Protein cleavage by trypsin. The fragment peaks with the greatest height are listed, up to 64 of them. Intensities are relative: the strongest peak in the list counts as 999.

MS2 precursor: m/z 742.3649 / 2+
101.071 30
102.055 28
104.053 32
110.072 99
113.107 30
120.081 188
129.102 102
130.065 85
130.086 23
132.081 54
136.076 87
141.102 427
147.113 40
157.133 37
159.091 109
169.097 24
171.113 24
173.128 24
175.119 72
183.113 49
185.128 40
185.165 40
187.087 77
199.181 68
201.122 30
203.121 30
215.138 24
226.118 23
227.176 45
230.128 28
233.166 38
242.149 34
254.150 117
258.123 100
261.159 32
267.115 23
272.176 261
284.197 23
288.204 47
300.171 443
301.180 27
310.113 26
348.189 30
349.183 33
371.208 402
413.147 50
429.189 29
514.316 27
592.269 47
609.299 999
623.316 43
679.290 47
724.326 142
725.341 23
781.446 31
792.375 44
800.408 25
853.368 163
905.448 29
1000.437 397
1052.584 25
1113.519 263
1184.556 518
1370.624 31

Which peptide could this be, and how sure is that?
{"IWALFEDPYSSR": "99%"}

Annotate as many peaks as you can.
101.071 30 [?]
102.055 28 [imm(E)]
104.053 32 [?]
110.072 99 [?]
113.107 30 [?]
120.081 188 [imm(F)]
129.102 102 [?]
130.065 85 [?]
130.086 23 [?]
132.081 54 [?]
136.076 87 [imm(Y)]
141.102 427 [?]
147.113 40 [?]
157.133 37 [int(AL-CO)]
159.091 109 [imm(W)]
169.097 24 [?]
171.113 24 [?]
173.128 24 [?]
175.119 72 [y1]
183.113 49 [?]
185.128 40 [int(AL)]
185.165 40 [?]
187.087 77 [?]
199.181 68 [?]
201.122 30 [?]
203.121 30 [?]
215.138 24 [?]
226.118 23 [?]
227.176 45 [?]
230.128 28 [int(WA-CO)]
233.166 38 [int(LF-CO)]
242.149 34 [?]
254.150 117 [?]
258.123 100 [int(WA)]
261.159 32 [int(LF)]
267.115 23 [?]
272.176 261 [a2]
284.197 23 [?]
288.204 47 [?]
300.171 443 [b2]
301.180 27 [?]
310.113 26 [?]
348.189 30 [?]
349.183 33 [y3]
371.208 402 [b3]
413.147 50 [?]
429.189 29 [?]
514.316 27 [?]
592.269 47 [y5-NH3]
609.299 999 [y5]
623.316 43 [?]
679.290 47 [?]
724.326 142 [y6]
725.341 23 [?]
781.446 31 [?]
792.375 44 [?]
800.408 25 [?]
853.368 163 [y7]
905.448 29 [?]
1000.437 397 [y8]
1052.584 25 [?]
1113.519 263 [y9]
1184.556 518 [y10]
1370.624 31 [?]

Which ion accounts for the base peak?
The signal at m/z 609.299 is annotated y5: the last 5 residues (PYSSR), charge 1+.